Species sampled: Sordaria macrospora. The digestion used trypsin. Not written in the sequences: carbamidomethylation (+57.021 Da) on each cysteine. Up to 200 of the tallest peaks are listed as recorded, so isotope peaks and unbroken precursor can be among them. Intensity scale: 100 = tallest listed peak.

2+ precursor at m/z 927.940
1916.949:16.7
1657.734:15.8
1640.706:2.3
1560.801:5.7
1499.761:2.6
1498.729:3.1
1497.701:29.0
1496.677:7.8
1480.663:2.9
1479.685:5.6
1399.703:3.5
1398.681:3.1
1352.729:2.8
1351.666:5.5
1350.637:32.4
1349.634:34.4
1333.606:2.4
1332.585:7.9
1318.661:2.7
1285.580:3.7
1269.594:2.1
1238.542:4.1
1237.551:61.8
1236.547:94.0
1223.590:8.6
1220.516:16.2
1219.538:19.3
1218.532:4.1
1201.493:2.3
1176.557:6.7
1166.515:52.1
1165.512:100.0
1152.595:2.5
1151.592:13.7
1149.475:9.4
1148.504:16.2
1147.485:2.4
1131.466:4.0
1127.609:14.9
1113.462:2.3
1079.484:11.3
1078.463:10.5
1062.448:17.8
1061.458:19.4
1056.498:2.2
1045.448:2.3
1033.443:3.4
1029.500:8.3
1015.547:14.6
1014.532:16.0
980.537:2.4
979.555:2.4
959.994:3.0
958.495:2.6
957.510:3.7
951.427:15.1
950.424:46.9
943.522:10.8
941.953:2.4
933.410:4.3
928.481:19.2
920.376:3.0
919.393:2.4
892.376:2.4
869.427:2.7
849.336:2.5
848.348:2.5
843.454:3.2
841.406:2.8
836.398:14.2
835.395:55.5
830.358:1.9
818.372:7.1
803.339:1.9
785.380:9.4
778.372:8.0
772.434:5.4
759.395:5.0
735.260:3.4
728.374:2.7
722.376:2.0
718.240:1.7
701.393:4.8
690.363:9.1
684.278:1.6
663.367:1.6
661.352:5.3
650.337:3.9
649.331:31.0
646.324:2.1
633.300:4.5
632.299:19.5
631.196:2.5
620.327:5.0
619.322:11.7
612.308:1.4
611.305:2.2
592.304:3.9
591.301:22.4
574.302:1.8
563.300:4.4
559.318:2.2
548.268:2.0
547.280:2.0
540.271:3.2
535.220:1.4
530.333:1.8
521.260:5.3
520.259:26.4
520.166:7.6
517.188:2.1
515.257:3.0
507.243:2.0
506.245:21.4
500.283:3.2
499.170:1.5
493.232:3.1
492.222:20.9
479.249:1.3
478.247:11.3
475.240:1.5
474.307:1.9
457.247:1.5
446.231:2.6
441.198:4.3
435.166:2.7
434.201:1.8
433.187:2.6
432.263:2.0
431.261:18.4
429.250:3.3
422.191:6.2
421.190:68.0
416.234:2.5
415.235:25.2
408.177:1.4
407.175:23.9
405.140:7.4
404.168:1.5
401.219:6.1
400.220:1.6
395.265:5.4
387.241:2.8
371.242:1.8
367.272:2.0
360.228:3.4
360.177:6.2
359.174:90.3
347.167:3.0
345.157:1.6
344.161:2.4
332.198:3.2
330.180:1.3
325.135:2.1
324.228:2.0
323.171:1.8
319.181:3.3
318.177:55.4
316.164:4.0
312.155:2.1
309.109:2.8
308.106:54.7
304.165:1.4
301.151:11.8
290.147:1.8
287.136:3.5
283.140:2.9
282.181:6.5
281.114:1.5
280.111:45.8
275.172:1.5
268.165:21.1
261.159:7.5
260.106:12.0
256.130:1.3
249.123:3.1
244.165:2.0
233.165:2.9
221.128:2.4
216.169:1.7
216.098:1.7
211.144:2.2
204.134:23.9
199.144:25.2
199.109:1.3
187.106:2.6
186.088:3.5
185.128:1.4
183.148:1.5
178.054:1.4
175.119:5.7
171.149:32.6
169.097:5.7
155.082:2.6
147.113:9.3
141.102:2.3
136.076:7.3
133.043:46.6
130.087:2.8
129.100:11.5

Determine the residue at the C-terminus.
The residue is lysine (K).

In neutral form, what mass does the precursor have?
1853.865 Da, from (m/z − 1.00728) × 2.

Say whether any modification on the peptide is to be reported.
Yes, report dioxidation on W12.

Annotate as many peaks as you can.
y1 147.113
y2 204.134
y3 318.177
y4 431.261
y5 649.331
y6 778.372
y7 835.395
y8 950.424
y10 1165.512
y11 1236.547
y12 1349.634
b2 199.144
b3 359.174
b4 506.245
b5 619.322
b6 690.363
y1-17 130.087
y2-17 187.106
y3-17 301.151
y5-17 632.299
y7-17 818.372
y9-17 1061.458
y11-18 1218.532
y13-17 1479.685
a2 171.149
a4 478.247
internal LA 185.128
internal SQ 216.098
internal FL-28 233.165
internal VC 260.106
internal FL 261.159
internal CF-28 280.111
internal ASQ 287.136
internal CF 308.106
internal FLA 332.198
internal LASQ 400.220
internal GEW[Dioxidation] 405.140
internal VCF 407.175
internal CFL 421.190
internal DGEW[Dioxidation] 520.166
internal VCFL 520.259
imm. C(cam) 133.043
internal CF-28+i 281.114
internal CF+i 309.109
y3+i 319.181
b3+i 360.177
internal VCF+i 408.177
internal CFL+i 422.191
y4+i 432.263
a4+i 479.249
internal VCFL+i 521.260
b5+i 620.327
y5-17+i 633.300
y5+i 650.337
y7+i 836.398
y8+i 951.427
y10+i 1166.515
y11+i 1237.551
y12+i 1350.637

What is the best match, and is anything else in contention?
VVCFLASQDGEW[Dioxidation]INGK, probability 0.90

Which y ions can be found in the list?
y1, y2, y3, y4, y5, y6, y7, y8, y10, y11 and y12.

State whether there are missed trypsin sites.
Missed sites: 0.